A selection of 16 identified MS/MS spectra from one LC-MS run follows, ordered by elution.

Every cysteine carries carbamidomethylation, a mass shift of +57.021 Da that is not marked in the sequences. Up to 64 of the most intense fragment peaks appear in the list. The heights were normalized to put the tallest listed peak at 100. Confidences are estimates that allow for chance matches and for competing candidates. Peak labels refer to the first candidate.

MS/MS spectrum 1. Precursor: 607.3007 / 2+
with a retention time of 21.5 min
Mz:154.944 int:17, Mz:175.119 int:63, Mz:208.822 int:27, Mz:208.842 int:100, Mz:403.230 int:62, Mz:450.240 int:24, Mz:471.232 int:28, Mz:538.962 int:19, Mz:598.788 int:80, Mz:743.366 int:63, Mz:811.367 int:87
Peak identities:
175.12,y(1)
403.23,y(3)
743.37,y(7)
450.24,y(8)^2+
471.23,b(4)
811.37,b(8)
598.79,precursor-NH3^2+
Ranked matches: {"NAERPAGDVER": 0.90}
Calculated monoisotopic mass: 1212.5847 Da | Error: +1.8 ppm | Bond coverage: 4 of 10 | Protein: Uncharacterized protein (RAM_01785, A0A9R0U5T1) | Protein positions: 139-149

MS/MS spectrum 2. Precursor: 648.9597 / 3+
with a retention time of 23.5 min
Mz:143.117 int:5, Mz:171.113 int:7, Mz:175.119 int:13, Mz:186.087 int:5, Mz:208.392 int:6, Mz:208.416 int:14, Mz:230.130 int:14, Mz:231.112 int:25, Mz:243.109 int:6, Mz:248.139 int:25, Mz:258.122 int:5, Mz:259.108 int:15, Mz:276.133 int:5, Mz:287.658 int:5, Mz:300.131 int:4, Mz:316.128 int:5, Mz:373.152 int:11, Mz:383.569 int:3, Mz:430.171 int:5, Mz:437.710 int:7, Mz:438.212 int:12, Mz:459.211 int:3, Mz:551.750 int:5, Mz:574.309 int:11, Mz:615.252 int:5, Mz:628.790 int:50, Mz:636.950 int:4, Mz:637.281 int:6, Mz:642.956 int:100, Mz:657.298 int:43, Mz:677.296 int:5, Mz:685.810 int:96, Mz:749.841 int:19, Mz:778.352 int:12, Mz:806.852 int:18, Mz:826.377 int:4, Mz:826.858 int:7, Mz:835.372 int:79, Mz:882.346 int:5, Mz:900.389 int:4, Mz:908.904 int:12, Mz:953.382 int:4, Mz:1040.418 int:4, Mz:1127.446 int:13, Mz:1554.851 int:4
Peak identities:
175.12,y(1)
574.31,y(4)
287.66,y(4)^2+
459.21,y(8)^2+
551.75,y(10)^2+
628.79,y(12)^2+
657.30,y(13)^2+
685.81,y(14)^2+
749.84,y(15)^2+
778.35,y(16)^2+
806.85,y(17)^2+
835.37,y(18)^2+
908.90,y(19)^2+
276.13,b(2)
900.39,b(11)
677.30,y(14)-NH3^2+
826.38,y(18)-H2O^2+
826.86,y(18)-NH3^2+
258.12,b(2)-H2O
259.11,b(2)-NH3
316.13,b(3)-NH3
373.15,b(4)-NH3
430.17,b(5)-NH3
615.25,b(7)-NH3
248.14,a(2)
642.96,precursor-H2O^3+
186.09,internal GQ
243.11,internal GGQ
300.13,internal GGGQ
Ranked matches: {"QFGGGQGGPGGQGGNDRNER": 0.99}
Calculated monoisotopic mass: 1943.8583 Da | Error: -0.5 ppm | Bond coverage: 13 of 19 | Protein: Small ribosomal subunit protein uS5 (rpsE, A0A9R0NRB9) | Protein positions: 7-26

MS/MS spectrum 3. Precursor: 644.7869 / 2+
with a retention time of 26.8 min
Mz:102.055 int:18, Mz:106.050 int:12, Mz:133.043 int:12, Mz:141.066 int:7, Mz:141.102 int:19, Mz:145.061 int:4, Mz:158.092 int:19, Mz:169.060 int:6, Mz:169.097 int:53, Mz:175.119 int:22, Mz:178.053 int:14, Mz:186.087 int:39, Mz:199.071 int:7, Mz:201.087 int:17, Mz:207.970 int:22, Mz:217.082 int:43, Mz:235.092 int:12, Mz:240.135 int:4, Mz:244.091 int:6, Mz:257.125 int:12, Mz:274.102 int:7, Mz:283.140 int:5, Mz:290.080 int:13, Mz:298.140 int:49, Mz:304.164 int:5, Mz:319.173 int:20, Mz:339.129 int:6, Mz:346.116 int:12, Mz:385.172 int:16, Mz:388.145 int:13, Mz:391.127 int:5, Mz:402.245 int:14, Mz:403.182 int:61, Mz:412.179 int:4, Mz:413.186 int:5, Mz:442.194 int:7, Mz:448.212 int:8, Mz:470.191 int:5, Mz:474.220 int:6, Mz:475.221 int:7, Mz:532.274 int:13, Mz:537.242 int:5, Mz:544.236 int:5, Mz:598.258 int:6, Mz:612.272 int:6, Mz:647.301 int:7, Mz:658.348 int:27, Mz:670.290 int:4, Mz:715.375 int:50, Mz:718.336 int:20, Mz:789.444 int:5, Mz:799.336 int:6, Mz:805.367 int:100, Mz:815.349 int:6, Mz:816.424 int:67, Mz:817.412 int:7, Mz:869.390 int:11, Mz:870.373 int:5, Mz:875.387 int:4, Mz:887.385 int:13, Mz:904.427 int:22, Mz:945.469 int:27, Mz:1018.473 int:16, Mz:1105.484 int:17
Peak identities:
106.05,y(1)
235.09,y(2)
403.18,y(4)
474.22,y(5)
186.09,b(2)
257.13,b(3)
544.24,b(6)
815.35,b(9)
217.08,y(2)-H2O
385.17,y(4)-H2O
169.06,b(2)-NH3
158.09,a(2)
240.14,internal APA
298.14,internal EAP
102.06,imm(E)
Ranked matches: {"NAAGTEAAEAPAES": 0.99}
Calculated monoisotopic mass: 1287.5579 Da | Error: +1.1 ppm | Bond coverage: 7 of 13 | Protein: Large ribosomal subunit protein uL10 (rplJ, A0A9R0U627) | Protein positions: 171-184

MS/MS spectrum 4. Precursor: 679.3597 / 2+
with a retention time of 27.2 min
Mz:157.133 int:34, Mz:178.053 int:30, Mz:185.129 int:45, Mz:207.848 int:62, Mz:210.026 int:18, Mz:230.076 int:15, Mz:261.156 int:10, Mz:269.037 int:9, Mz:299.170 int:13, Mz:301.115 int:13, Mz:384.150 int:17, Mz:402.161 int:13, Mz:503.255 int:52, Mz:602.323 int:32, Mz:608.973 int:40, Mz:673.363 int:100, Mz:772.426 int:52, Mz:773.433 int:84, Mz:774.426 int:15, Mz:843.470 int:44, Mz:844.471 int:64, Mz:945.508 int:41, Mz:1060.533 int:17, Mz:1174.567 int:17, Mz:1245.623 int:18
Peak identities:
261.16,y(3)
503.26,y(5)
602.32,y(6)
673.36,y(7)
772.43,y(8)
843.47,y(9)
185.13,b(2)
299.17,b(3)
157.13,a(2)
230.08,internal ND
301.12,internal AND
402.16,internal ANDT
Ranked matches: {"IANDTAVAVNQGGK": 0.99}
Calculated monoisotopic mass: 1356.6997 Da | Error: +3.8 ppm | Bond coverage: 8 of 13 | Protein: Ribonucleoside-diphosphate reductase (RAM_14635, A0A9R0U8C9) | Protein positions: 415-428

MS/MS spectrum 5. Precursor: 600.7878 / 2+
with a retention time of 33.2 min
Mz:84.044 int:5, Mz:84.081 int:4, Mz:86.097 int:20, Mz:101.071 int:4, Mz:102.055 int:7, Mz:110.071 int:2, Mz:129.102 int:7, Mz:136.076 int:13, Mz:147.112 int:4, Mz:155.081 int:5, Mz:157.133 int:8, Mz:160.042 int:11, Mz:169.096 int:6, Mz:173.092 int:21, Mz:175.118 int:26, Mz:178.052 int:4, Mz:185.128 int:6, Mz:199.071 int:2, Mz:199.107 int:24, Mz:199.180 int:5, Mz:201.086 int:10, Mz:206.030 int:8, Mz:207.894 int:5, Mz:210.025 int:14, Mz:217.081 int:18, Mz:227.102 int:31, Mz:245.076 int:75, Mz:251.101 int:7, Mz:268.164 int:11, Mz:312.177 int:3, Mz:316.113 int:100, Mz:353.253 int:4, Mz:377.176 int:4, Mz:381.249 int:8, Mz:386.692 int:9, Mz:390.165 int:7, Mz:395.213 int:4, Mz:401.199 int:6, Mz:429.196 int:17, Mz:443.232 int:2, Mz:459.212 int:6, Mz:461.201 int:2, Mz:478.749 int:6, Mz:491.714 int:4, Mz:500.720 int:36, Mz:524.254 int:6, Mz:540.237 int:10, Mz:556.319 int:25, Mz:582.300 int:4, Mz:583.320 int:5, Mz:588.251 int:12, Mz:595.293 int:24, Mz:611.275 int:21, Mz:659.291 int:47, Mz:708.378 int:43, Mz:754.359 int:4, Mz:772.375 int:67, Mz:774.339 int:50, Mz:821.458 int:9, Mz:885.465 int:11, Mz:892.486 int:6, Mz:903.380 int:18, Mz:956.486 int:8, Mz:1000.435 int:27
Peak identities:
175.12,y(1)
312.18,y(2)
459.21,y(3)
588.25,y(4)
659.29,y(5)
772.38,y(6)
386.69,y(6)^2+
885.47,y(7)
443.23,y(7)^2+
478.75,y(8)^2+
245.08,b(2)
316.11,b(3)
429.20,b(4)
395.21,y(3)-CH4SO
524.25,y(4)-CH4SO
595.29,y(5)-CH4SO
708.38,y(6)-CH4SO
754.36,y(6)-H2O
821.46,y(7)-CH4SO
217.08,a(2)
401.20,a(4)
157.13,internal AI-CO
185.13,internal AI
461.20,internal IAEM[Oxidation]
84.04,imm(E-H2O)
86.10,imm(L/I)
102.06,imm(E)
110.07,imm(H)
Ranked matches: {"DEAIIAEM[Oxidation]HR": 0.99}
Calculated monoisotopic mass: 1199.5605 Da | Error: +0.5 ppm | Bond coverage: 8 of 9 | Protein: Methyltransferase (RAM_16485, A0A9R0NWE2) | Protein positions: 61-70
Likely interfering peptide: AEPEYAYSDR, 2+, precursor 600.76. Ions: b(2) 201.09, y(3) 377.18, y(4) 540.24, y(5) 611.28, y(6) 774.34, y(7) 903.38, y(8) 1000.44

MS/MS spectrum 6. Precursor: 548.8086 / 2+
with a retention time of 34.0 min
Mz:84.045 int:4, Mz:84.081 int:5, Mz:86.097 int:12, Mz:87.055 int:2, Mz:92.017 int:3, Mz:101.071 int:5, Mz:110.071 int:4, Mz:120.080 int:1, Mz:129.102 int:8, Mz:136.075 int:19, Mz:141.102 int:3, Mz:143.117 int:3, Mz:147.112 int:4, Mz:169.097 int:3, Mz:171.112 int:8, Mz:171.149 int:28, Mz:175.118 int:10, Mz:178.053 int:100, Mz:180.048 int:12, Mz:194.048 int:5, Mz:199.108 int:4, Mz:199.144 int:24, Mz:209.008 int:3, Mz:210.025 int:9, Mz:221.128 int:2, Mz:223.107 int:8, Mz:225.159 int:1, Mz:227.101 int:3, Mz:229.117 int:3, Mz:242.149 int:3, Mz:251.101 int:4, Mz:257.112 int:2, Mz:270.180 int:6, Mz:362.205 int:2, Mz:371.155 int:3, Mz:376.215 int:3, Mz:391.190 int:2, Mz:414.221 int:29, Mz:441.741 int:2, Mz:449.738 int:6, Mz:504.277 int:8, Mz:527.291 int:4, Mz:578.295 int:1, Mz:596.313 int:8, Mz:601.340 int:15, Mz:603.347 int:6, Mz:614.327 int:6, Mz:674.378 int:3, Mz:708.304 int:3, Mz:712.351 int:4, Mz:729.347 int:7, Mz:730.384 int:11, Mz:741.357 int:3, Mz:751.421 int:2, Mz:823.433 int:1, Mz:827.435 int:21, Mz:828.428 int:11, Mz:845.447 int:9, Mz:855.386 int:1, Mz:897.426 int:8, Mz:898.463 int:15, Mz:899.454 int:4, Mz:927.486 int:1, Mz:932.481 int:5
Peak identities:
175.12,y(1)
601.34,y(6)
730.38,y(7)
827.44,y(8)
414.22,y(8)^2+
898.46,y(9)
449.74,y(9)^2+
199.14,b(2)
270.18,b(3)
527.29,y(5)-NH3
171.15,a(2)
84.05,imm(E-H2O)
87.06,imm(N)
Ranked matches: {"VVAPEGGVVNR": 0.99}
Calculated monoisotopic mass: 1095.6037 Da | Error: -0.9 ppm | Bond coverage: 5 of 10 | Protein: Anti-sigma factor antagonist (RAM_38155, A0A9R0P4B9) | Protein positions: 91-101

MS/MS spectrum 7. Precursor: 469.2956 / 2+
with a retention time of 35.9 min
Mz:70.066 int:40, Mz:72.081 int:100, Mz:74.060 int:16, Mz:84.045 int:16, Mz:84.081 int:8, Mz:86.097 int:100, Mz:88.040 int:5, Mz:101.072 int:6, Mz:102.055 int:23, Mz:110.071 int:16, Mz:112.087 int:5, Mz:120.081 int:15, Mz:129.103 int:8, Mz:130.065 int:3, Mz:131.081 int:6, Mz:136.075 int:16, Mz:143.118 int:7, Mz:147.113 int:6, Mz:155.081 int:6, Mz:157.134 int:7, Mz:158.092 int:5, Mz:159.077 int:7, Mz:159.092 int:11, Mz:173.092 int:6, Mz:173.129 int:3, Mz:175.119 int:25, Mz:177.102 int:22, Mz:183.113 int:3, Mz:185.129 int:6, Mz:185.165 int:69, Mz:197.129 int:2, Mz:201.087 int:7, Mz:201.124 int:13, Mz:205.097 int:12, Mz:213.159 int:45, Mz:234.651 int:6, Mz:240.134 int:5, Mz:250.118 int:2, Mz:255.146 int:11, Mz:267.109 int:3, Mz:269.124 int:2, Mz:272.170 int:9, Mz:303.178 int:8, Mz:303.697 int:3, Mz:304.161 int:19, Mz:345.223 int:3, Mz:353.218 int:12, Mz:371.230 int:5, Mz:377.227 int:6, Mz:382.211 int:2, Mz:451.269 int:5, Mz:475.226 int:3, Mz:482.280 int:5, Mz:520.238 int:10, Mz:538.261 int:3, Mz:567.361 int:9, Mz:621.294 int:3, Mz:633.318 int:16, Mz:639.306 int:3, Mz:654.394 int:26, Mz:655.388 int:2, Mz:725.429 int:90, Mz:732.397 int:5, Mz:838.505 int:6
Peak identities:
175.12,y(1)
272.17,y(2)
234.65,y(4)^2+
654.39,y(6)
725.43,y(7)
838.51,y(8)
213.16,b(2)
371.23,b(4)
567.36,b(6)
158.09,y(1)-NH3
255.15,y(2)-NH3
451.27,y(4)-NH3
353.22,b(4)-H2O
185.17,a(2)
131.08,internal AS-CO
157.13,internal LA-CO
159.08,internal AS
185.13,internal LA
197.13,internal VP
70.07,imm(P)
72.08,imm(V)
86.10,imm(L/I)
112.09,imm(R-NH3)
Ranked matches: {"VLASVPVPR": 0.99}
Calculated monoisotopic mass: 936.5757 Da | Error: +1.1 ppm | Bond coverage: 8 of 8 | Protein: MoxR-like ATPase (RAM_05800, A0A9R0NS95) | Protein positions: 315-323

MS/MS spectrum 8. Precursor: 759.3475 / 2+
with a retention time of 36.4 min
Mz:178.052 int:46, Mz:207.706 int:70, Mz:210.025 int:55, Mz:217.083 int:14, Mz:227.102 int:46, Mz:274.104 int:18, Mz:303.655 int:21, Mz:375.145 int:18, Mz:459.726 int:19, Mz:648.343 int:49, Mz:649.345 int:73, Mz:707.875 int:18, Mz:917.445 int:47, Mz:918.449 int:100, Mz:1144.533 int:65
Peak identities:
648.34,y(6)
917.45,y(9)
274.10,b(3)
375.15,b(4)
Ranked matches: {"TGDTPEPGDPFGTAR": 0.90}
Calculated monoisotopic mass: 1516.6794 Da | Error: +0.7 ppm | Bond coverage: 4 of 14 | Protein: HSP90 family heat shock protein (RAM_43550, A0A9R0P6K6) | Protein positions: 2-16

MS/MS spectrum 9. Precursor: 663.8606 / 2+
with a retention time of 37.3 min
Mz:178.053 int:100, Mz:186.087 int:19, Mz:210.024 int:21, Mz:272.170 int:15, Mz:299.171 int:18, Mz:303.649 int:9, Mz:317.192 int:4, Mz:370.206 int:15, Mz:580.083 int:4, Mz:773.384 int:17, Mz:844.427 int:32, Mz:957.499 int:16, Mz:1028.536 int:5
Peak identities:
317.19,y(3)
773.38,y(8)
844.43,y(9)
957.50,y(10)
1028.54,y(11)
186.09,b(2)
299.17,b(3)
370.21,b(4)
Ranked matches: {"ANLAIAGGNLDAAR": 0.90}
Calculated monoisotopic mass: 1325.7052 Da | Error: +1.1 ppm | Bond coverage: 6 of 13 | Protein: Anti-sigma-D factor RsdA sigma factor binding region domain-containing protein (RAM_03930, A0A9R0NRH8) | Protein positions: 164-177

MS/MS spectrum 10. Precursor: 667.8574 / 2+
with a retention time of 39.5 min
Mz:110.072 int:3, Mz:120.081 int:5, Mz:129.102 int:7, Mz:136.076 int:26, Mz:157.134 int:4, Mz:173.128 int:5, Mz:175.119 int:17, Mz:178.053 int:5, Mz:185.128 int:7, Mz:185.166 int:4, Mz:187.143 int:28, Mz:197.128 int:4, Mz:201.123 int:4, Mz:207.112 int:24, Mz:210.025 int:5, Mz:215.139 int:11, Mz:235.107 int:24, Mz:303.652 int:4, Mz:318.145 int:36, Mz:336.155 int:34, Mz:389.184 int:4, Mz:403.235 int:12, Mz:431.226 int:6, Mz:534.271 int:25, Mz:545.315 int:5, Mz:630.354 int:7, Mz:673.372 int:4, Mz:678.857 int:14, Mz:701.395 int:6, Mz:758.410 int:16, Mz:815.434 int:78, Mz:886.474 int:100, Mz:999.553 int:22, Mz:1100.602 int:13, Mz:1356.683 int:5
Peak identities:
175.12,y(1)
630.35,y(5)
701.40,y(6)
758.41,y(7)
815.43,y(8)
886.47,y(9)
999.55,y(10)
1100.60,y(11)
235.11,b(2)
336.16,b(3)
318.15,b(3)-H2O
431.23,b(4)-H2O
207.11,a(2)
157.13,internal IA-CO
185.13,internal IA
187.14,internal TI-CO
197.13,internal TI-H2O
215.14,internal TI
136.08,imm(Y)
Ranked matches: {"AYTIAGGANEVLR": 0.99}
Calculated monoisotopic mass: 1333.6990 Da | Error: +0.9 ppm | Bond coverage: 8 of 12 | Protein: Acyl-CoA dehydrogenase (RAM_36770, A0A9R0UCJ2) | Protein positions: 368-380

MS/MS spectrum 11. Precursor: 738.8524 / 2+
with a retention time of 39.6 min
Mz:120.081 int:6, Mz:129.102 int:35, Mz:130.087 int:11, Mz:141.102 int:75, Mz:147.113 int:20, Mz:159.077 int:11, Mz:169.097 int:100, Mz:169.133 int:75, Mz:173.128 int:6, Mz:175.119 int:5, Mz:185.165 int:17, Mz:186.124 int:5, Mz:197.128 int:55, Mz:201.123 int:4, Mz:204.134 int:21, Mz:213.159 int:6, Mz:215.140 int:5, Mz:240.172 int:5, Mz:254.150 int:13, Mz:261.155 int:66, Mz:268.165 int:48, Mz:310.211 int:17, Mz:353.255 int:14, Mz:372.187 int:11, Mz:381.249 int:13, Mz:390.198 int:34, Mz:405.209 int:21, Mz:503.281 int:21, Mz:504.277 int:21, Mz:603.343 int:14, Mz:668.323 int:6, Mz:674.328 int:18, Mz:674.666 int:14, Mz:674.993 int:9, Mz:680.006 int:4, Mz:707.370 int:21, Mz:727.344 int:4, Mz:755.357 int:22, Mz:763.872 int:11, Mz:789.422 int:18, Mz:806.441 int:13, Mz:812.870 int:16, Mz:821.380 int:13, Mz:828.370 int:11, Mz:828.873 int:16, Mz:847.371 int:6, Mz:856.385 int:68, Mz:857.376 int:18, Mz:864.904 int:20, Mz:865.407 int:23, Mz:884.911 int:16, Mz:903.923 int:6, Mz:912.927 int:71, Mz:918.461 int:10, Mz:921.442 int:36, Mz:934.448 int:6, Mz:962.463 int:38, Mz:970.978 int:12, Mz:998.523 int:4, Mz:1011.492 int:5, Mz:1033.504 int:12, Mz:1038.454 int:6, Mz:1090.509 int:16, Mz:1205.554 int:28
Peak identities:
147.11,y(1)
405.21,y(4)
504.28,y(5)
603.34,y(6)
789.42,y(7)
918.46,y(8)
1033.50,y(9)
1090.51,y(10)
1205.55,y(11)
159.08,b(2)
129.10,y(1)-H2O
130.09,y(1)-NH3
254.15,b(3)-H2O
Ranked matches: {"ASLDGDEWVVNGSK": 0.90}
Calculated monoisotopic mass: 1475.6892 Da | Error: +0.7 ppm | Bond coverage: 10 of 13 | Protein: Acyl-CoA dehydrogenase (RAM_40710, A0A9R0P5G8) | Protein positions: 142-155

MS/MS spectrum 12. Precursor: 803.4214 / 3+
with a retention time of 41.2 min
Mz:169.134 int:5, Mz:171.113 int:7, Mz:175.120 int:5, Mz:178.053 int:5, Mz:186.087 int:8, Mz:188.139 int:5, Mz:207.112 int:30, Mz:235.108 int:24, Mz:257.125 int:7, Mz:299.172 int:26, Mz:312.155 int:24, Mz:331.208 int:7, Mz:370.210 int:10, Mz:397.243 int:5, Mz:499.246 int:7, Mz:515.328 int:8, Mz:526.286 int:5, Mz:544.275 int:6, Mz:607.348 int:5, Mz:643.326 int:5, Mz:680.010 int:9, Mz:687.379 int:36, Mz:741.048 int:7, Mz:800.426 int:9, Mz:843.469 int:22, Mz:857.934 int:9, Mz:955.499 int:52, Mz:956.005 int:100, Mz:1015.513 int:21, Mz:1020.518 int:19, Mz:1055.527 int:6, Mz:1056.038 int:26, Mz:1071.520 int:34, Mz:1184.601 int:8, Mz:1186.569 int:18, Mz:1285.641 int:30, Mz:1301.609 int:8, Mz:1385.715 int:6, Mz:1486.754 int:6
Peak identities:
544.28,y(6)
1071.52,y(11)
1184.60,y(12)
1285.64,y(13)
643.33,y(13)^2+
955.50,y(19)^2+
1055.53,y(21)^2+
171.11,b(2)
299.17,b(3)
370.21,b(4)
499.25,b(5)
257.13,internal GQA
312.16,internal PVD
526.29,internal PVDLT
956.01,y(19)^2+ isotope
Ranked matches: {"LGQAEPVDLTVTIGGEQRPGGGEK": 0.90}
Calculated monoisotopic mass: 2407.2343 Da | Error: +3.3 ppm | Bond coverage: 8 of 23 | Protein: L-glutamate gamma-semialdehyde dehydrogenase (RAM_13525, A0A9R0NV43) | Protein positions: 35-58

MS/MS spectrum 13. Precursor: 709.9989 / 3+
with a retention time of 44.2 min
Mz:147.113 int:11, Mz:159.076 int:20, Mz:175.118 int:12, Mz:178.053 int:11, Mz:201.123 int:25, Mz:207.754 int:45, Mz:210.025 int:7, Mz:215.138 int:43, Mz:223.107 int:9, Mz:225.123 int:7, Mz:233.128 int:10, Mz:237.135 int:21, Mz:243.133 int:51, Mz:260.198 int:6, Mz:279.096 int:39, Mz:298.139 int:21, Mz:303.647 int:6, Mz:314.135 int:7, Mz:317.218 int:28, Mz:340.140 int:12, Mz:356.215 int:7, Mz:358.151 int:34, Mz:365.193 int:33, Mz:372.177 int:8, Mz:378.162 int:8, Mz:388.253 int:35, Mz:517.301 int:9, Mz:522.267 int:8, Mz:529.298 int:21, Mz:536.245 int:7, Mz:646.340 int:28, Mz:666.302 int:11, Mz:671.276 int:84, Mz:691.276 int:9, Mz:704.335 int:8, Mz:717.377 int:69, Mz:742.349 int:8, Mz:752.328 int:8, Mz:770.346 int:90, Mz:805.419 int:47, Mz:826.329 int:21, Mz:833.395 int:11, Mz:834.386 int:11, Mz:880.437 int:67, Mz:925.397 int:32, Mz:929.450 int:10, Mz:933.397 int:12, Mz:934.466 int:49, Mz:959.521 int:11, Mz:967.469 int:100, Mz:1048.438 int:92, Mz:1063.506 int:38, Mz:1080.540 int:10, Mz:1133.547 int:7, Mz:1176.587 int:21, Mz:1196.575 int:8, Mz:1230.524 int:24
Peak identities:
147.11,y(1)
260.20,y(2)
317.22,y(3)
388.25,y(4)
517.30,y(5)
646.34,y(6)
717.38,y(7)
880.44,y(8)
967.47,y(9)
1080.54,y(10)
358.15,b(3)
671.28,b(6)
770.35,b(7)
933.40,b(8)
1048.44,b(9)
340.14,b(3)-H2O
752.33,b(7)-H2O
1230.52,b(11)-H2O
742.35,a(7)
704.34,precursor-NH3^3+
201.12,internal IS
279.10,internal YD
314.14,internal PTD
Ranked matches: {"HGYPTDVYDISYAEEAGIK": 0.99}
Calculated monoisotopic mass: 2126.9797 Da | Error: -2.3 ppm | Bond coverage: 14 of 18 | Protein: Peptide chain release factor 2 (prfB, A0A9R0U6L9) | Protein positions: 149-167
Likely interfering peptide: ELLEESPVFAER, 2+, precursor 709.86. Ions: y(1) 175.12, b(2) 243.13, b(3) 356.22, y(4) 522.27, y(7) 805.42, y(8) 934.47, y(9) 1063.51, y(10) 1176.59

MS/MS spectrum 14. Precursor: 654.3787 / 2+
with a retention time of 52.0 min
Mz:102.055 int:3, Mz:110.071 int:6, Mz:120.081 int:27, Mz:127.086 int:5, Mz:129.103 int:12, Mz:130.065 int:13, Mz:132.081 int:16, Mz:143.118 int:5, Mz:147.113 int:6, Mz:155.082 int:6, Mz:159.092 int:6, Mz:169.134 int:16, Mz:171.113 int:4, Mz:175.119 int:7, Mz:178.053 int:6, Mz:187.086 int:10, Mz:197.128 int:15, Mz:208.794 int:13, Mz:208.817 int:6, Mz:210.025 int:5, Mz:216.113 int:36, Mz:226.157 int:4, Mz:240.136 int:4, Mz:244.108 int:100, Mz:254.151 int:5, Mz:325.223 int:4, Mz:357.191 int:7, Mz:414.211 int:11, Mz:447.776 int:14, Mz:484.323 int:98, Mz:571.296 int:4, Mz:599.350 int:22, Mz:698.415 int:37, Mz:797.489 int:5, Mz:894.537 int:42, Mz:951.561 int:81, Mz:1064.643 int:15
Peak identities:
175.12,y(1)
484.32,y(4)
599.35,y(5)
698.42,y(6)
797.49,y(7)
894.54,y(8)
447.78,y(8)^2+
951.56,y(9)
1064.64,y(10)
244.11,b(2)
357.19,b(3)
414.21,b(4)
216.11,a(2)
127.09,internal GP-CO
143.12,internal LG-CO
155.08,internal GP
169.13,internal PV-CO
171.11,internal LG
197.13,internal PV
254.15,internal GPV
159.09,imm(W)
Ranked matches: {"GWLGPVVDPVLR": 0.99}
Calculated monoisotopic mass: 1306.7398 Da | Error: +2.4 ppm | Bond coverage: 8 of 11 | Protein: PPE family domain-containing protein (RAM_26675, A0A9R0P005) | Protein positions: 64-75

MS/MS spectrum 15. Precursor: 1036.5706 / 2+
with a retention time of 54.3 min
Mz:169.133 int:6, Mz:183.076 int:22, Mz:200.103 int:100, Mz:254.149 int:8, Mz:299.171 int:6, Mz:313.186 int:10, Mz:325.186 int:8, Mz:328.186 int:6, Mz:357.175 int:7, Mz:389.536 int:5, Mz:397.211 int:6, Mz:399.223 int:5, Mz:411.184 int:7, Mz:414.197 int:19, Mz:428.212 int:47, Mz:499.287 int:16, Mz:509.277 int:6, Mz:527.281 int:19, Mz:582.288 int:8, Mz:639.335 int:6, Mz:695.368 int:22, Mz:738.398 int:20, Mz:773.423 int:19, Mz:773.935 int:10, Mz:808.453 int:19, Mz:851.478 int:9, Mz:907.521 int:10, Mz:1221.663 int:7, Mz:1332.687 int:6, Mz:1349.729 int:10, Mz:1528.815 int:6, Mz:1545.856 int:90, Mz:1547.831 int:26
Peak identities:
397.21,y(3)
639.34,y(5)
738.40,y(6)
1349.73,y(11)
1545.86,y(13)
773.42,y(13)^2+
200.10,b(2)
313.19,b(3)
428.21,b(4)
527.28,b(5)
851.48,b(8)
1221.66,b(11)
1332.69,y(11)-NH3
1528.82,y(13)-NH3
183.08,b(2)-NH3
411.18,b(4)-NH3
509.28,b(5)-H2O
499.29,a(5)
325.19,internal PVQ
328.19,internal IDV
357.18,internal QID
582.29,internal PVQEQ
695.37,internal PVQEQL
Ranked matches: {"AQIDVPVQEQLIVELYSK": 0.99}
Calculated monoisotopic mass: 2071.1201 Da | Error: +3.1 ppm | Bond coverage: 10 of 17 | Protein: Small ribosomal subunit protein uS4 (rpsD, A0A9R0NRC1) | Protein positions: 184-201

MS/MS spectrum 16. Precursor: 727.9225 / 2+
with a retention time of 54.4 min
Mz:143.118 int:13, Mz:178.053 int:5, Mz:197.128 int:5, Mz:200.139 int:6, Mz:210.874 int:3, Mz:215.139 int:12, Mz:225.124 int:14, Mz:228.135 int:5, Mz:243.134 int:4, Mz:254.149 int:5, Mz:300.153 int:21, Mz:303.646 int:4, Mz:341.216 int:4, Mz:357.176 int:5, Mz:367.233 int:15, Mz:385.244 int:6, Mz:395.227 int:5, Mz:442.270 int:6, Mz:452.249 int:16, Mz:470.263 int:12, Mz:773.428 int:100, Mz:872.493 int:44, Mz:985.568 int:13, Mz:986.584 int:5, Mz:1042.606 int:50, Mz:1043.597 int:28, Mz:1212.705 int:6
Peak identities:
442.27,y(4)
773.43,y(7)
872.49,y(8)
985.57,y(9)
1042.61,y(10)
1212.71,y(12)
243.13,b(2)
300.15,b(3)
470.26,b(5)
225.12,b(2)-H2O
395.23,b(4)-H2O
452.25,b(5)-H2O
215.14,a(2)
197.13,internal VP
228.14,internal GIG
341.22,internal LGIG
367.23,internal GIVP
Ranked matches: {"ELGIGIVPFSPLGR": 0.99}
Calculated monoisotopic mass: 1453.8293 Da | Error: +0.8 ppm | Bond coverage: 7 of 13 | Protein: Aldo/keto reductase (RAM_04545, A0A9R0U6A4) | Protein positions: 191-204

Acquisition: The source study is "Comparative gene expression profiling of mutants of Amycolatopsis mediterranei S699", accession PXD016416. The sample is from Amycolatopsis mediterranei S699. Conditions of this sample: material: cells. Cleaved with trypsin. Acquisition was done on Q Exactive.